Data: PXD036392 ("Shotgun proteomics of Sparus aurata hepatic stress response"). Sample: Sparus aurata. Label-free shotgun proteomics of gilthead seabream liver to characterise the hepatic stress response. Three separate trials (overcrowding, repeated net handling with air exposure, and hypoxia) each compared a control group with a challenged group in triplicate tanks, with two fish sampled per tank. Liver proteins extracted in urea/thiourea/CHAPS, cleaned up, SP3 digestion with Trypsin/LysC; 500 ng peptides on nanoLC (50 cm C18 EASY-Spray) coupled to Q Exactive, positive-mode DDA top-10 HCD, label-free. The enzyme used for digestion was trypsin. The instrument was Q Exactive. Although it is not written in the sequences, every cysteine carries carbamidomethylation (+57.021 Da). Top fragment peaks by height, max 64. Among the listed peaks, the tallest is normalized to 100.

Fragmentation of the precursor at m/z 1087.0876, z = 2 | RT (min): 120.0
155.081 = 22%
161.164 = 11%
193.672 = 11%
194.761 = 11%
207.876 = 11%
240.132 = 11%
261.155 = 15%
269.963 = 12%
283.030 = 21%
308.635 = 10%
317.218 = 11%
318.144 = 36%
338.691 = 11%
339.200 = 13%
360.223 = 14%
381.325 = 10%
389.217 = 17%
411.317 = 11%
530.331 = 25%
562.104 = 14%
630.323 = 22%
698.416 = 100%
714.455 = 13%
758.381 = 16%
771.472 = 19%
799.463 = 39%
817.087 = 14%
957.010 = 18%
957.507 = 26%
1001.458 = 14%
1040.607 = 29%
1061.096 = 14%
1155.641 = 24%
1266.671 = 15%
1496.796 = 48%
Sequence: FIPGYVGGVQDGALTPAGLVNK 0.90
Formula: C100H157N25O29 | Error: +1.3 ppm | Intensity explained: 60% | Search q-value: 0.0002 | Order taken from the database: F1-I2, P3-V6, G7-Q10, G12-L14, P16-A17, G18-L19, V20-K22
Ion assignments:
155.081 = 22% <PG internal>
161.164 = 11% <unassigned>
193.672 = 11% <unassigned>
194.761 = 11% <unassigned>
207.876 = 11% <unassigned>
240.132 = 11% <unassigned>
261.155 = 15% <b2>
269.963 = 12% <unassigned>
283.030 = 21% <unassigned>
308.635 = 10% <unassigned>
317.218 = 11% <unassigned>
318.144 = 36% <PGY internal>
338.691 = 11% <unassigned>
339.200 = 13% <PAGL internal>
360.223 = 14% <y3>
381.325 = 10% <unassigned>
389.217 = 17% <unassigned>
411.317 = 11% <unassigned>
530.331 = 25% <y5>
562.104 = 14% <unassigned>
630.323 = 22% <unassigned>
698.416 = 100% <y7>
714.455 = 13% <unassigned>
758.381 = 16% <unassigned>
771.472 = 19% <unassigned>
799.463 = 39% <y8>
817.087 = 14% <unassigned>
957.010 = 18% <y20++>
957.507 = 26% <y20++ isotope>
1001.458 = 14% <unassigned>
1040.607 = 29% <y11>
1061.096 = 14% <unassigned>
1155.641 = 24% <y12>
1266.671 = 15% <y13-NH3>
1496.796 = 48% <y16>